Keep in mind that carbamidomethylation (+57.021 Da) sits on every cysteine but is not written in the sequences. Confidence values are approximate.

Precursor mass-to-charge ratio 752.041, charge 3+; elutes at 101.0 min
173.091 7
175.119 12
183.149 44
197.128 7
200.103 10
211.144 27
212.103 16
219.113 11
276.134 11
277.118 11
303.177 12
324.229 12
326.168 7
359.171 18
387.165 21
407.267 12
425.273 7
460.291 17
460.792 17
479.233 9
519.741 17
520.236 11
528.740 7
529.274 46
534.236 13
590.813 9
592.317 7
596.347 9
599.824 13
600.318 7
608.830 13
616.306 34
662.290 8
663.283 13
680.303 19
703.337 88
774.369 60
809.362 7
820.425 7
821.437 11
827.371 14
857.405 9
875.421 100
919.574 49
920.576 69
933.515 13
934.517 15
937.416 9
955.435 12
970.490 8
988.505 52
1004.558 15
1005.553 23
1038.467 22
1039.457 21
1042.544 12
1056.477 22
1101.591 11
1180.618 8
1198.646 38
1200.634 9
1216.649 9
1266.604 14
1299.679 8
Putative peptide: QAGFFEFQTPILTASSPEGAR 0.99
Elemental formula: C102H152N26O32; Intensity explained: 66%; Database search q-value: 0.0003; Protein: Aspartate--tRNA(Asp/Asn) ligase (aspS, A0ABX6EJ27); Location: 158-178; Precursor neutral mass: 2253.101 Da; Order taken from the database: Q1-A2, G3-E6, P17-E18, G19-A20
Interpreted peaks: {"175.119": "y1", "303.177": "y3", "529.274": "y5", "616.306": "y6", "703.337": "y7", "774.369": "y8", "875.421": "y9", "988.505": "y10", "1101.591": "y11", "1198.646": "y12", "599.824": "y12^2", "1299.679": "y13", "200.103": "b2", "680.303": "b6", "827.371": "b7", "955.435": "b8", "1056.477": "b9", "1266.604": "b11", "857.405": "y9-H2O", "970.490": "y10-H2O", "590.813": "y12-H2O^2", "387.165": "b4-NH3", "534.236": "b5-NH3", "662.290": "b6-H2O", "663.283": "b6-NH3", "809.362": "b7-H2O", "937.416": "b8-H2O", "1038.467": "b9-H2O", "1039.457": "b9-NH3", "173.091": "internal TA", "183.149": "internal PI-CO", "211.144": "internal PI", "276.134": "internal FQ", "277.118": "internal FE", "324.229": "internal PIL", "425.273": "internal TPIL"}
Probable co-eluting peptide: NNIHIIDLAQTVPLLHQALK, 3+, precursor 751.10. Ions: b4 479.233, b5 592.317, y5 596.347, b7 820.425, y8 919.574, b8 933.515, b9 1004.558

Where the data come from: The sample was obtained from Methylocystis hydrogenophila. Conditions of this sample: strain: SC2; material: cells. The protein sample was treated with trypsin for digestion. The mass spectrometer used for acquisition was Q Exactive.